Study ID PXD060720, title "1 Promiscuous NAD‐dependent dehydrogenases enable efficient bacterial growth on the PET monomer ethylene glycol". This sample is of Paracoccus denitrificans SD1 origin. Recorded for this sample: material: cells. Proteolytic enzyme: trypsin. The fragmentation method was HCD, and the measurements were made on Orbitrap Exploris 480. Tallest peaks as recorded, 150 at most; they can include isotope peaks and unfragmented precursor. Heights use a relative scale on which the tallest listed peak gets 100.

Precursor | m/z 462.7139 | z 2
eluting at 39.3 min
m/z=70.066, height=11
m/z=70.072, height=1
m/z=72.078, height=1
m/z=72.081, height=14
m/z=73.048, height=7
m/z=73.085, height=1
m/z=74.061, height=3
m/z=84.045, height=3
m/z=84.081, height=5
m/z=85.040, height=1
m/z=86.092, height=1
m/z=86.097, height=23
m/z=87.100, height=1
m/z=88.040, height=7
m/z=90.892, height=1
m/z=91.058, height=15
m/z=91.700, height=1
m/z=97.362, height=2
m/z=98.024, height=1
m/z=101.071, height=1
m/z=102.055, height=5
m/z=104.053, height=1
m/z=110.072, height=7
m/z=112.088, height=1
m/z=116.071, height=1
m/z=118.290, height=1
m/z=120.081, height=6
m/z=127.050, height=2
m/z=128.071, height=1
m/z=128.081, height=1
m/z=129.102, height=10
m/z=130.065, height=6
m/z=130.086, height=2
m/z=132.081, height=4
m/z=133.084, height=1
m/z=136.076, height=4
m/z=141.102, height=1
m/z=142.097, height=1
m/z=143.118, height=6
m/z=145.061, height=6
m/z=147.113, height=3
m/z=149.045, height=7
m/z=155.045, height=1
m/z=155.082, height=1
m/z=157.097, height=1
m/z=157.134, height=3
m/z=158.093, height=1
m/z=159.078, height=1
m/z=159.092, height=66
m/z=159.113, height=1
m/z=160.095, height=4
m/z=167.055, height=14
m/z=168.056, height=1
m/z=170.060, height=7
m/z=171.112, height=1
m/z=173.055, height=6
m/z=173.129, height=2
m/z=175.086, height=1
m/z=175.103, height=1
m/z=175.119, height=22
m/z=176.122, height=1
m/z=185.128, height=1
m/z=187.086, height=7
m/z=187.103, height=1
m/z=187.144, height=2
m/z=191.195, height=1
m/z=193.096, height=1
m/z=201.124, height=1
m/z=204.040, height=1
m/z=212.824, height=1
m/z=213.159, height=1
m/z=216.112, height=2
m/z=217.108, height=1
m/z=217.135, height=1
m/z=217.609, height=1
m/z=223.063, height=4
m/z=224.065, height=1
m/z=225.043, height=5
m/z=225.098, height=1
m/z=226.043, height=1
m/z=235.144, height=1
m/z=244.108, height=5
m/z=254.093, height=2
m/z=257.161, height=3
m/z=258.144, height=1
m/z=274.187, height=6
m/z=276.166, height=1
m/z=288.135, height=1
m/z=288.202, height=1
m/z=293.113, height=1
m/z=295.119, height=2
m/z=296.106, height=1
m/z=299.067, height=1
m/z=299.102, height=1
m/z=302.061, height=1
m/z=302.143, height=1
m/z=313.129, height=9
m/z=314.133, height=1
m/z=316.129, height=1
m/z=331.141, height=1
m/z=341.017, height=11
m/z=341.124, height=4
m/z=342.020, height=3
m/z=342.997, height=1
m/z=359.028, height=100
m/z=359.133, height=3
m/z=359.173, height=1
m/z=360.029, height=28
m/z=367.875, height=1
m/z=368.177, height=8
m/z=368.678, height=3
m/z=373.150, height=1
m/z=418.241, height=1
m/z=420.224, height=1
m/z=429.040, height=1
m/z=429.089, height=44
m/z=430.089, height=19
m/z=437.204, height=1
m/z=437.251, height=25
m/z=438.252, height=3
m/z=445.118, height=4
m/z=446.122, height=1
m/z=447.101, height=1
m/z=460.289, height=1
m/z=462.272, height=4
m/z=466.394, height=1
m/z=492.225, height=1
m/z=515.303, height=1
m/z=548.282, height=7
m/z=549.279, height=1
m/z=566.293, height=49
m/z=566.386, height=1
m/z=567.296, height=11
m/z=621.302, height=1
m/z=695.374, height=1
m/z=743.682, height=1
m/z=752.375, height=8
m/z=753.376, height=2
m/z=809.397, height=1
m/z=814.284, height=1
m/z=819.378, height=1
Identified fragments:
72.081  immonium V
73.085  immonium V 13C
84.045  immonium E-18
88.040  a1
102.055  immonium E
112.088  immonium R-17
136.076  immonium Y
145.061  a2
155.045  b2-18
158.093  y1-17
159.092  immonium W
160.095  immonium W 13C
173.055  b2
175.119  y1
176.122  y1 13C
216.112  GW-28 internal
244.108  GW internal
257.161  y2-17
274.187  y2
288.135  WE-28 internal
293.113  EY internal
316.129  WE internal
331.141  a3
341.124  b3-18
359.133  b3
368.177  y5-17^2
368.678  y5-17^2 13C
373.150  GWE internal
420.224  y3-17
437.251  y3
438.252  y3 13C
548.282  y4-18
566.293  y4
567.296  y4 13C
752.375  y5
753.376  y5 13C
809.397  y6
Candidate sequences:
1) DGWEYVR - confident
Modifications: none | Molecular formula: C42H57N11O13 | Calculated mass: 923.4137 Da | Backbone bonds with an ion: 6 of 6 | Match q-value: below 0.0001 | Protein's organism: Paracoccus denitrificans | Measured neutral mass: 923.413 Da